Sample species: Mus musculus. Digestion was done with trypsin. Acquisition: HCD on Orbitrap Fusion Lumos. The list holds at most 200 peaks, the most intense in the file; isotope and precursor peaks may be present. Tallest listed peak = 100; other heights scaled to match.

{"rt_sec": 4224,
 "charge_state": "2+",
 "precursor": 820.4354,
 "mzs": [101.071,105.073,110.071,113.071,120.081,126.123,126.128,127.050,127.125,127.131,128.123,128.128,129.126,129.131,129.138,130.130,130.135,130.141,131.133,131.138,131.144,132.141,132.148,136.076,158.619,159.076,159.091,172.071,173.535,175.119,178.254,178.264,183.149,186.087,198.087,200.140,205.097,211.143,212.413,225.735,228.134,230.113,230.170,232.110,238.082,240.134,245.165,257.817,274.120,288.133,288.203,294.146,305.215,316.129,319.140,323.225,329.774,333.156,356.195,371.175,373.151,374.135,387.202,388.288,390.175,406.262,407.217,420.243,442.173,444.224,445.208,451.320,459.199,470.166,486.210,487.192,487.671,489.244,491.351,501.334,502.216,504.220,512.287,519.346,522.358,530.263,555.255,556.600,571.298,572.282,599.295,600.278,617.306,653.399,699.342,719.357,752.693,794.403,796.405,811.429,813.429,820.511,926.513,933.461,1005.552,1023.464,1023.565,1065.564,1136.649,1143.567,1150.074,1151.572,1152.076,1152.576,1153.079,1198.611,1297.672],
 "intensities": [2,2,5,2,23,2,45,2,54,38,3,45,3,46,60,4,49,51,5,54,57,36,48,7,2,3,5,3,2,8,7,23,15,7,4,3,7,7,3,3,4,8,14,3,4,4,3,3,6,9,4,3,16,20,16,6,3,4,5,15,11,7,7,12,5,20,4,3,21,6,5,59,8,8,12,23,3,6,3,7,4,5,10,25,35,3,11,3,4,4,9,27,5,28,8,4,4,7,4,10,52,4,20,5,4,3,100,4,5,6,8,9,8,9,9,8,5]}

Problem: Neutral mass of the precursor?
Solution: With 1.00728 as the proton mass, (m/z − 1.00728) × 2 = 1638.856 Da.

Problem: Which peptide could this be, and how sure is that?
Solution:
1. QGFGNLPIC[+57.0215]MAK[+304.2071] [99%]

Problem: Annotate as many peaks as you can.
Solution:
101.071,a1
120.081,imm. F
126.123,reporter ion
126.128,reporter ion
127.125,reporter ion
127.131,reporter ion
128.123,reporter ion
128.128,reporter ion
129.126,reporter ion
129.131,reporter ion
129.138,reporter ion
130.130,reporter ion
130.135,reporter ion
130.141,reporter ion
131.133,reporter ion
131.138,reporter ion
131.144,reporter ion
132.141,reporter ion
132.148,reporter ion
172.071,GN internal
183.149,LP-CO internal
186.087,b2
200.140,NL-CO internal
205.097,GF internal
211.143,LP internal
228.134,NL internal
274.120,IC[+57.0215] internal
305.215,intact tag
316.129,b3-NH3
319.140,FGN internal
333.156,b3
371.175,PIC[+57.0215] internal
373.151,b4-NH3
390.175,b4
451.320,y1
486.210,b5-H2O
487.192,b5-NH3
502.216,PIC[+57.0215]M internal
504.220,b5
512.287,y6^2+
522.358,y2
599.295,b6-H2O
600.278,b6-NH3
617.306,b6
653.399,y3
796.405,y4-NH3
811.429,precursor-H2O^2+
813.429,y4
926.513,y5
1023.565,y6
1136.649,y7

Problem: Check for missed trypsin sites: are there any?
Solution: Zero missed sites.

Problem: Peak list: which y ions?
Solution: y1, y2, y3, y4, y5, y6 and y7.

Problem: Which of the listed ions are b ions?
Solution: b2, b3, b4, b5 and b6.

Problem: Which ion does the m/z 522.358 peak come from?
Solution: The peak at m/z 522.358 is the ion y2, which here means the last 2 residues (AK), charge 1+.